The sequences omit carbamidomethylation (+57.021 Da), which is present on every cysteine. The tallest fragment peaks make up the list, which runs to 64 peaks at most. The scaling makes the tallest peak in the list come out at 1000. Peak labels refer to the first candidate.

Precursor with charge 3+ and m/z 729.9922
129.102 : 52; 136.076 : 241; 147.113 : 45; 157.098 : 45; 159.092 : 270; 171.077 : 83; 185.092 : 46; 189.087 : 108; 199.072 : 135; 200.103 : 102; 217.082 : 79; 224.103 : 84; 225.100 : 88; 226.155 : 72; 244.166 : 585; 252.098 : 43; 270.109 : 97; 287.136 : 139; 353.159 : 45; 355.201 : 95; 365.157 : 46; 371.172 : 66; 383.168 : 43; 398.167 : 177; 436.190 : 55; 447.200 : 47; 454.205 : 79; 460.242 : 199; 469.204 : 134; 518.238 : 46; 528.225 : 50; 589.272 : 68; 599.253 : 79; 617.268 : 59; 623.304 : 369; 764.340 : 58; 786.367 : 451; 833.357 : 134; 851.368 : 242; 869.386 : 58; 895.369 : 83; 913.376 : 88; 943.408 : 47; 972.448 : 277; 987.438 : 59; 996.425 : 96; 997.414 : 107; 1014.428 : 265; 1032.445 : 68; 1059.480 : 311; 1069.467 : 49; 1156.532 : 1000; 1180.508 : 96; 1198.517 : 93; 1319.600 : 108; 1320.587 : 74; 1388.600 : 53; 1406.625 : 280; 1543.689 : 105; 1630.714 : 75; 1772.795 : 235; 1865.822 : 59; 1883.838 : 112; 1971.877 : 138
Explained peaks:
- y1 +K, 147.113
- y2 +P, 244.166
- y4 +SE, 460.242
- y5 +Y, 623.304
- y6 +Y, 786.367
- y7 +W, 972.448
- y8 +S, 1059.480
- y9 +P, 1156.532
- y10 +Y, 1319.600
- y11 +S, 1406.625
- y12 +H, 1543.689
- y13 +S, 1630.714
- y15 +AA, 1772.795
- y17 +AQ, 1971.877
- b2 +ES, 217.082
- b10, 1032.445
- y1-18, 129.102
- y2-18, 226.155
- y3-18, 355.201
- y16-17, 1883.838
- b2-18, 199.072
- b3-18, 270.109
- b4-18, 398.167
- b5-18, 469.204
- b8-18, 764.340
- b10-18, 1014.428
- b12-18, 1198.517
- a2, 189.087
- int PS-28, 157.098
- int PS, 185.092
- int AQ, 200.103
- int SH, 225.100
- int SAQ, 287.136
- int PSW-18, 353.159
- int PSW, 371.172
- int ASHS, 383.168
- Y immonium, 136.076
- W immonium, 159.092
Possible peptides:
  ESAQAASHSYPSWYYSEPK	0.99
Mods: none
Elemental formula: C99H134N24O33
Calculated monoisotopic mass: 2186.9545 Da
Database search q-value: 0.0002
Protein match: Inter-alpha-trypsin inhibitor heavy chain H4-like isoform X1 (LOC113492781, A0A7E5VDC6)
Residues: 270-288
Species: Trichoplusia ni
Neutral mass: 2186.955 Da

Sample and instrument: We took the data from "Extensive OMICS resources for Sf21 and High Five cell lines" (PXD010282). The study's record names Spodoptera frugiperda and Trichoplusia ni. Conditions of this sample: strain: High Five; material: cells; extract: tryptic peptides, high pH reversed-phase prefractionated; method: MaxQuant Andromeda peak list, HCD FTMS. Digestion of the proteins employed trypsin. Multiply charged fragments may be listed at their singly charged m/z, since the data were charge-deconvoluted.